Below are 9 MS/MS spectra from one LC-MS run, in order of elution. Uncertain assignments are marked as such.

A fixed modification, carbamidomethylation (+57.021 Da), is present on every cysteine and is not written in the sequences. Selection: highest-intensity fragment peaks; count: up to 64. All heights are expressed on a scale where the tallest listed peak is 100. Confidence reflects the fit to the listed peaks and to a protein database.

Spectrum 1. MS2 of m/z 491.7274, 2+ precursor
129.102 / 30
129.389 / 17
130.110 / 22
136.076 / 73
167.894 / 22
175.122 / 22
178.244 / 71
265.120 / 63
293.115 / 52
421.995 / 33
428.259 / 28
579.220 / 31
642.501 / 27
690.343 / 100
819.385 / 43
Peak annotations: 175.122 is y_1 | 690.343 is y_6 | 819.385 is y_7 | 293.115 is b_2 | 265.120 is a_2 | 136.076 is imm. Y
Candidate: YEEAEVSR (confidence 0.70); alternatively another sequence or form (confidence 0.30)

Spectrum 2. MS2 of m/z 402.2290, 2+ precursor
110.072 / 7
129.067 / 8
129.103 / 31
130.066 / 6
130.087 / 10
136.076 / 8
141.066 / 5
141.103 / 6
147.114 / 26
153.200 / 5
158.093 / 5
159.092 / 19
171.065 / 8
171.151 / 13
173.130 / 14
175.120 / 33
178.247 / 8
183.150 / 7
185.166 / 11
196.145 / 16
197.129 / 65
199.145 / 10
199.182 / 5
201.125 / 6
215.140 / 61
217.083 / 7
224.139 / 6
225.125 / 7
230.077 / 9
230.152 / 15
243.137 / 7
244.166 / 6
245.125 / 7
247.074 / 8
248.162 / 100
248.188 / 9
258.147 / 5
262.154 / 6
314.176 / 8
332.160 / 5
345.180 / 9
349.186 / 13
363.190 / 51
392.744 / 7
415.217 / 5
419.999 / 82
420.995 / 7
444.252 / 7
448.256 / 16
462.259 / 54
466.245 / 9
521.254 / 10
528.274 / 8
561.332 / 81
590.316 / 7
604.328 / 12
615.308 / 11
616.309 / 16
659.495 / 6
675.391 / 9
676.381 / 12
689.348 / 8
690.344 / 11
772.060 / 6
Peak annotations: 147.114 is y_1 | 248.162 is y_2 | 363.190 is y_3 | 462.259 is y_4 | 561.332 is y_5 | 243.137 is b_2 | 129.103 is y_1-H2O | 130.087 is y_1-NH3 | 230.152 is y_2-H2O | 345.180 is y_3-H2O | 444.252 is y_4-H2O | 225.125 is b_2-H2O | 215.140 is a_2 | 171.151 is internal-VV-CO | 199.145 is internal-VV | 217.083 is internal-DT | 314.176 is internal-VVD
Candidate: EIVVDTK (confidence 0.90)
PTMs: none; Formula: C35H62N8O13

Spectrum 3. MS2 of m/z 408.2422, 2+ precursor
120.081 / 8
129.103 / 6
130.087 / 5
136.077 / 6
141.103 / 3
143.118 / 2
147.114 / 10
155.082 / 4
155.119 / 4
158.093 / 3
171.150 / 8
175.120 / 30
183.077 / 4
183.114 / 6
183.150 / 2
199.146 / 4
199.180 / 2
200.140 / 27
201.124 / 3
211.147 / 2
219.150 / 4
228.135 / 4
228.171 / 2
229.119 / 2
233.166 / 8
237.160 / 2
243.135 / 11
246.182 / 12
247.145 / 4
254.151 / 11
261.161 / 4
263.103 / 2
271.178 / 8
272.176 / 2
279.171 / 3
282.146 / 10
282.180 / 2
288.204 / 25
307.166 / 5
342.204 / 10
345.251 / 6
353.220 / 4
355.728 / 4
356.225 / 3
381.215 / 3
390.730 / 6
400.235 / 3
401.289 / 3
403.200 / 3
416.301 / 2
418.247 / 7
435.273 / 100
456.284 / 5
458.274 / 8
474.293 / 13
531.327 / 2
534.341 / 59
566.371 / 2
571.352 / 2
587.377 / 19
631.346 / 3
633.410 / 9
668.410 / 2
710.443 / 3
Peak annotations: no ion series assigned
Candidate: none found

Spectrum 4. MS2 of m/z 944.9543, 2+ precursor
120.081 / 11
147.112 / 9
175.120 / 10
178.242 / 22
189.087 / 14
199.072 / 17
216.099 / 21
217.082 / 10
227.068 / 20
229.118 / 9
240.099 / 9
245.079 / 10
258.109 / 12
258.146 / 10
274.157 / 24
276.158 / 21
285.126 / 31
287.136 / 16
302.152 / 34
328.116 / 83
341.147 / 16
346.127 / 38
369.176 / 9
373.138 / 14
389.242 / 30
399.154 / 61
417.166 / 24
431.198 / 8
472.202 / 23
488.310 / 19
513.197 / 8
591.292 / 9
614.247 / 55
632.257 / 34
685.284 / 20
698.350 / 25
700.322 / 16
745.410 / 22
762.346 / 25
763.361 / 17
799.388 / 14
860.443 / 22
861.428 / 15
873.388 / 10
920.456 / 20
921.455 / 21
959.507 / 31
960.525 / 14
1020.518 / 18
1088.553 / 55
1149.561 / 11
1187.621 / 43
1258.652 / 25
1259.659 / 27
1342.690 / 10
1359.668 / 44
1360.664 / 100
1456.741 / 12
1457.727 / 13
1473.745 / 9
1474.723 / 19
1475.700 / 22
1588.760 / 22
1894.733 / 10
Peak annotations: no ion series assigned
Candidate: unidentified

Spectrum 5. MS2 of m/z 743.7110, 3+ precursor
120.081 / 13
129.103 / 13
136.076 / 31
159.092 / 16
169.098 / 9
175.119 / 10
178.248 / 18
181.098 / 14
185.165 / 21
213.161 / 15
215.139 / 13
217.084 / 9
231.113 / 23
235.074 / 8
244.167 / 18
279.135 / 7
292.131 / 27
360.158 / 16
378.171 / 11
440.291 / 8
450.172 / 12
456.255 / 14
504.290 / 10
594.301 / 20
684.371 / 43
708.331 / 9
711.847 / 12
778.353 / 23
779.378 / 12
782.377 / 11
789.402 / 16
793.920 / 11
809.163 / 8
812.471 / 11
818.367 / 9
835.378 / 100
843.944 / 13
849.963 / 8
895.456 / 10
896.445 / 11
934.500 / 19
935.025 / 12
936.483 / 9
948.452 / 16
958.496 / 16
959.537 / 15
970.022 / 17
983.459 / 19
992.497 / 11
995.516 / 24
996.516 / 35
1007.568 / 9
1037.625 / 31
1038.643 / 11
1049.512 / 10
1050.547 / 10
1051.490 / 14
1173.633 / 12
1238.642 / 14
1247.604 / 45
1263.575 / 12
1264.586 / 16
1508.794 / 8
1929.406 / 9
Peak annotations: no ion series assigned
Candidate: unknown

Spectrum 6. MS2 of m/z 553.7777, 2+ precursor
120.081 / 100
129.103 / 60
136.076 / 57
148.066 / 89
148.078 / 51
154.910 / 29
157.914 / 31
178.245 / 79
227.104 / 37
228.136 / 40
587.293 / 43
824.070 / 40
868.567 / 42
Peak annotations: 587.293 is y_5 | 129.103 is y_1-H2O | 120.081 is imm. F
Candidate: FRESLPDDK (confidence 0.50); alternatively another sequence or form (confidence 0.50)

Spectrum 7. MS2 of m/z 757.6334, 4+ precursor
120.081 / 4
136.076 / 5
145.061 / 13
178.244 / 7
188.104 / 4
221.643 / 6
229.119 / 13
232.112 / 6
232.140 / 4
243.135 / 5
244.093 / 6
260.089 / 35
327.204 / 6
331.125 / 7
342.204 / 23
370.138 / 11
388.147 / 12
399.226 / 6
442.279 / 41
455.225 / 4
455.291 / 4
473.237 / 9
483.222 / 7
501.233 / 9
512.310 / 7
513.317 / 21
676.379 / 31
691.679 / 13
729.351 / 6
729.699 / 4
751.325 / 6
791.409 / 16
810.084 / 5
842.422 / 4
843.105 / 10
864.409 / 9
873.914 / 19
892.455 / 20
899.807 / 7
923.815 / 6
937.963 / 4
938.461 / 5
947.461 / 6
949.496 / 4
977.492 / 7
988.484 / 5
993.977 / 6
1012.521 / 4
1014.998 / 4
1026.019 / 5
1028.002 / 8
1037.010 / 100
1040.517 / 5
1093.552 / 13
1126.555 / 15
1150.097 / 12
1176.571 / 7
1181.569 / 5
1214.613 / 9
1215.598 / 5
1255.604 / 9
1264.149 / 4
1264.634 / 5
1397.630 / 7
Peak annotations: no ion series assigned
Candidate: not identified

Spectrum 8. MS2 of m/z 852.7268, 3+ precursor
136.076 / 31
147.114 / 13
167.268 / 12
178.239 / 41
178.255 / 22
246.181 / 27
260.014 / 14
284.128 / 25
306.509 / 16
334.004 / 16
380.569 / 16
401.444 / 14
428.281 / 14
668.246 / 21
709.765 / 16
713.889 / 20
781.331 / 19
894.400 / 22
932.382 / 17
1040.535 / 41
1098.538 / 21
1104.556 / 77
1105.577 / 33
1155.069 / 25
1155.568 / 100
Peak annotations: no ion series assigned
Candidate: no reliable match

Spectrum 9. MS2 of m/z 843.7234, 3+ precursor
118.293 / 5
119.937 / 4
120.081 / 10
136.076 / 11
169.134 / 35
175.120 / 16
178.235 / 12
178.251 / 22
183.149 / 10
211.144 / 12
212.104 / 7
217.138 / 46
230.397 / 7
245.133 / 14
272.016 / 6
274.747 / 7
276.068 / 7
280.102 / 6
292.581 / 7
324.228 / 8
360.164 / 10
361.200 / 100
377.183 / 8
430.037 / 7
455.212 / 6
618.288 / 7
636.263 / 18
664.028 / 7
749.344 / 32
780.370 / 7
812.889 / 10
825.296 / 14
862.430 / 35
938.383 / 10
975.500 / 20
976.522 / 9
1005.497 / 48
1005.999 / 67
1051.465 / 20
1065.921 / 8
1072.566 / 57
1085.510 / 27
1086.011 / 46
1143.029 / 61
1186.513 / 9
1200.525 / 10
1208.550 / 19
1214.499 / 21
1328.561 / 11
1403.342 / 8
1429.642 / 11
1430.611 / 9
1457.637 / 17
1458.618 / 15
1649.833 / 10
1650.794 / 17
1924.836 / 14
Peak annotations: no ion series assigned
Candidate: unidentified

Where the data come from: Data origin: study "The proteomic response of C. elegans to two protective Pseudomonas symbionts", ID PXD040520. Sample from Caenorhabditis elegans. The study asks how two protective Pseudomonas isolates from the natural C. elegans microbiota change the host proteome. Wild-type worms were raised on peptone-free medium plates with lawns of P. lurida MYb11, P. fluorescens MYb115 or the control E. coli OP50, and were harvested as young adults, with four biological replicates per diet. Sample conditions: material: whole body; genotype: wild type; treatment: Pseudomonas lurida MYb11; time: 12 h post L4 (young adult); medium: peptone-free medium plates. Enzymatic digestion was performed using trypsin. The measurements used Orbitrap Fusion Lumos as the mass spectrometer and HCD for fragmentation.